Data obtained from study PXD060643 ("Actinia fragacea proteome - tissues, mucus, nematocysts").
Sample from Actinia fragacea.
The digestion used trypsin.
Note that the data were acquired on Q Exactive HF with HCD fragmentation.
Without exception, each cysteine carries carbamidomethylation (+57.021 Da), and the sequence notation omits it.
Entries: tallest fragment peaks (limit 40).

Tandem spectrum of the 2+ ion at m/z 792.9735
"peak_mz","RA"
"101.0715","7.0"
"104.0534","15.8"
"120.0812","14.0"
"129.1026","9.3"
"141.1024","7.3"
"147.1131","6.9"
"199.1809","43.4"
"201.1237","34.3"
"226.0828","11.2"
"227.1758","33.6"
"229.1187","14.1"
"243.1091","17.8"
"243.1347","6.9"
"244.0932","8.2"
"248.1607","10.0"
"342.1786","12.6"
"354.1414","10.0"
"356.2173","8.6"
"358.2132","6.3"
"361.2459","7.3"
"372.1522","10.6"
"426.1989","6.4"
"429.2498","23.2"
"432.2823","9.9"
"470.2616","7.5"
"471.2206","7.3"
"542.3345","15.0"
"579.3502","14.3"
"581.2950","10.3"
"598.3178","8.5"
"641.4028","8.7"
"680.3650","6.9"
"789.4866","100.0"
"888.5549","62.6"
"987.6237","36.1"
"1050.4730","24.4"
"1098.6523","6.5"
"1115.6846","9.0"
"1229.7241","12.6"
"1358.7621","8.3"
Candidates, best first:
  LLENQVVPIFAITK (confidence 0.99)
Elemental formula: C75H125N17O20
Calculated mass: 1583.9287 Da
Intensity explained: 83%
Bond coverage: 11 of 13
From protein: Integrin beta (LOC116306714, A0A6P8IZR4)
Neutral mass: 1583.932 Da
Assigned peaks:
- Imm-Q, 101.07
- Imm-F, 120.08
- y1-18, 129.10
- y1, 147.11
- a2, 199.18
- internal EN-18, 226.08
- b2, 227.18
- internal NQ, 243.11
- internal LE, 243.13
- internal EN, 244.09
- y2, 248.16
- internal NQV, 342.18
- internal ENQ-18, 354.14
- b3, 356.22
- internal PIF, 358.21
- y3, 361.25
- internal ENQ, 372.15
- internal PIFA, 429.25
- y4, 432.28
- b4, 470.26
- internal ENQV, 471.22
- internal PIFAI, 542.33
- y5, 579.35
- b5-17, 581.30
- b5, 598.32
- b6-17, 680.37
- y7, 789.49
- y8, 888.55
- y9, 987.62
- y10-17, 1098.65
- y10, 1115.68
- y11, 1229.72
- y12, 1358.76